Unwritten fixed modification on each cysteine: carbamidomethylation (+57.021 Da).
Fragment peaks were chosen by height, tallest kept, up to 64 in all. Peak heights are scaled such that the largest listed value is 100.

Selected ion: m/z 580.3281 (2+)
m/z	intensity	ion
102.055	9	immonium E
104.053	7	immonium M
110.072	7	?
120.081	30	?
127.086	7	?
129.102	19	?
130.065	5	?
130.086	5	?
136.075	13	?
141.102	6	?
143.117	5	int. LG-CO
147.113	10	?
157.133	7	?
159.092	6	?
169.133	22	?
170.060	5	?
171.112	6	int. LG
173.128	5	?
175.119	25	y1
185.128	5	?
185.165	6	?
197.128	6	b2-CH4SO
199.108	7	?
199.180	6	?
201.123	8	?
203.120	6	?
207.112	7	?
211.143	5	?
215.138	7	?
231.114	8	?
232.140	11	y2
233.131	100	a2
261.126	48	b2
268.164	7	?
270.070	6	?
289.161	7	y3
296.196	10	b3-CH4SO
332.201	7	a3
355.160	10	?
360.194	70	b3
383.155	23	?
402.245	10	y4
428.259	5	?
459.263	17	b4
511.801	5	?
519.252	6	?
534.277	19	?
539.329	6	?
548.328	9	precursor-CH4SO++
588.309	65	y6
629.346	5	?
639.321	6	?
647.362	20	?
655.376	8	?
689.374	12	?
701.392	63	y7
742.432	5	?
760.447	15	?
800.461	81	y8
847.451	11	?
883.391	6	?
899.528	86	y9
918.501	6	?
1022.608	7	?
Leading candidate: M(+15.99)IVVLGELGGR 0.99
Molecular formula: C50H90N14O15S; Calculated mass: 1158.6431 Da; Matched intensity: 62%; Bonds covered: 8 of 10; Measured neutral mass: 1158.642 Da

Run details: organism=Marchantia polymorpha. Conditions of this sample: run type: fraction series; material: thallus with rhizoids; pooled conditions: Tak-1, Tak-2, Mpfer-1, Mpmri-1; extract: strong cation exchange fractionation; fraction: SCX fraction 8. Protein cleavage by trypsin. Spectra were acquired by HCD fragmentation; the instrument was Q Exactive Plus.